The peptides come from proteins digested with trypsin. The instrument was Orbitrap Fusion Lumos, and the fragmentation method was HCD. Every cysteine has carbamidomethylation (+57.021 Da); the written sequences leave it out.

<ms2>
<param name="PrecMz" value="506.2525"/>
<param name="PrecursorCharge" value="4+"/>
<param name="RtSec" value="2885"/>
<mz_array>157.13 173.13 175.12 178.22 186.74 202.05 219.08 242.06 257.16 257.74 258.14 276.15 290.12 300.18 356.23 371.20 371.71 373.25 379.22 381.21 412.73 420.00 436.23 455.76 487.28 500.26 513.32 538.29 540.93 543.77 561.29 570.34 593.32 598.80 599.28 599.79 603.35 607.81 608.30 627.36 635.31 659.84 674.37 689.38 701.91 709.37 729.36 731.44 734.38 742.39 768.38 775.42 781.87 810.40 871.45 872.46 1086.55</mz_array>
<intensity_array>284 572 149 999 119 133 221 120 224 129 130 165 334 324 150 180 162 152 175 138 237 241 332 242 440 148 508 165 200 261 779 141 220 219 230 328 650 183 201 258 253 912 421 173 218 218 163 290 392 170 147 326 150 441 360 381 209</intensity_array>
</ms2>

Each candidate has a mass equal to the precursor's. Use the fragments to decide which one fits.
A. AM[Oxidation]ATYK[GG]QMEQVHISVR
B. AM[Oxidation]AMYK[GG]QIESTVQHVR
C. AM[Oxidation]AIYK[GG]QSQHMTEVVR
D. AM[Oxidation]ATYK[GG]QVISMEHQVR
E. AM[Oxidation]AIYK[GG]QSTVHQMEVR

C

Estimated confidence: 99%
Identified fragments:
* 603.35 = y5
* 810.40 = y12++
* 734.38 = y6
* 872.46 = b7-CH4SO
* 871.45 = y7
* 290.12 = b3
* 436.23 = y7++
* 543.77 = y9++
* 599.28 = y10-NH3++
* 257.16 = y2-NH3
* 219.08 = b2
* 598.80 = y10-H2O++
* 1086.55 = y9
* 607.81 = y10++
* 373.25 = y3
* 356.23 = y3-NH3
* 175.12 = y1
* 500.26 = y8++